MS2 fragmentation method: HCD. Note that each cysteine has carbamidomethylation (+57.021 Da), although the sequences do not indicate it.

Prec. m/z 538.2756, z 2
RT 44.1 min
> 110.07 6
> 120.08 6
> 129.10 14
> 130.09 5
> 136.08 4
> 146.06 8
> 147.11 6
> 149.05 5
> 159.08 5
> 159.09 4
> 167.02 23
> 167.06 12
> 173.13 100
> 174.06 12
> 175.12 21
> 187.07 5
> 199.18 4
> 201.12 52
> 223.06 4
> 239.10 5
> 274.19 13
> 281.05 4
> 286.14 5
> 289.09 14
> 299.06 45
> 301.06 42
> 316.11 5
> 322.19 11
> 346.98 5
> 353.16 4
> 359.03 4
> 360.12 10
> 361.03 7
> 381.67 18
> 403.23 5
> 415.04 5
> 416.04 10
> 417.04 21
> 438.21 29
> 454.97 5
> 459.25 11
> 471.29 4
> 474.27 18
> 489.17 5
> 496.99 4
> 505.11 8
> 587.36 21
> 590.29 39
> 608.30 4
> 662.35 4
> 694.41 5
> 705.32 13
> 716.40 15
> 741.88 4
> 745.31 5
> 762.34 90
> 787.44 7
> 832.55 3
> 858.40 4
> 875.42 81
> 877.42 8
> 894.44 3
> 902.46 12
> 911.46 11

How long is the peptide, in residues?
9 residues.

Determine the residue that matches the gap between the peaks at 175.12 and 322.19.
The gap amounts to 147.07; the matching residue is phenylalanine (F) at residue mass 147.07.

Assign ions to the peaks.
110.07 -> imm H, 120.08 -> imm F, 173.13 -> a2, 175.12 -> y1, 201.12 -> b2, 286.14 -> internal LGD, 322.19 -> y2, 353.16 -> y5^2, 381.67 -> y6^2, 438.21 -> y7^2, 459.25 -> y3, 590.29 -> y4, 705.32 -> y5, 745.31 -> y6-NH3, 762.34 -> y6, 858.40 -> y7-NH3, 875.42 -> y7

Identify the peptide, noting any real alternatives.
1. SLLGDMHFR [99%]

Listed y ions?
y1, y2, y3, y4, y5, y6 and y7.

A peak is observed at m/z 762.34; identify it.
m/z 762.34 corresponds to y6, i.e. the last 6 residues (GDMHFR), charge 1+.

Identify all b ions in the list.
b2.

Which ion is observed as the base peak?
It is a2 at m/z 173.13: the first 2 residues (SL), charge 1+, minus CO.